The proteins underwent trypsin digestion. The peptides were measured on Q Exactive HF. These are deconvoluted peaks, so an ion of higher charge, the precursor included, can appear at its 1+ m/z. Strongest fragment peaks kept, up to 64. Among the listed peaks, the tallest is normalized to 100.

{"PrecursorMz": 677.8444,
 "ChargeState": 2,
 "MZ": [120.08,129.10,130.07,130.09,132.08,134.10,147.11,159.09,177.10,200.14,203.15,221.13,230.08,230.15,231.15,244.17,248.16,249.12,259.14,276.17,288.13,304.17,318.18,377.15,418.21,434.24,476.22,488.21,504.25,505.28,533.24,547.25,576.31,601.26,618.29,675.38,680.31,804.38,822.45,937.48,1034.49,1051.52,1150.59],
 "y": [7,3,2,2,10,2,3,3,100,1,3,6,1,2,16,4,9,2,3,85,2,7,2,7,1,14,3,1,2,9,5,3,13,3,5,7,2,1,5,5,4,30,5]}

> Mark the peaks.
y1 +K at 147.11, y2 +T at 248.16, y3 +W at 434.24, y4 +A at 505.28, y5 +A at 576.31, y6 +V at 675.38, y7 +F at 822.45, y8 +D at 937.48, y9 +N at 1051.52, y10 +V at 1150.59, b2 +(cam)-FV at 304.17, b3 +N at 418.21, b4 +D at 533.24, b5 +F at 680.31, y1-H2O at 129.10, y1-NH3 at 130.09, y2-H2O at 230.15, y9-NH3 at 1034.49, a1 at 177.10, a2 at 276.17, int. ND at 230.08, int. WT at 288.13, int. FVA at 318.18, int. NDF at 377.15, int. VNDF at 476.22, immonium F at 120.08, immonium W at 159.09

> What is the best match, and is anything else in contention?
(cam)-FVNDFVAAWTK 0.85 / none of these 0.15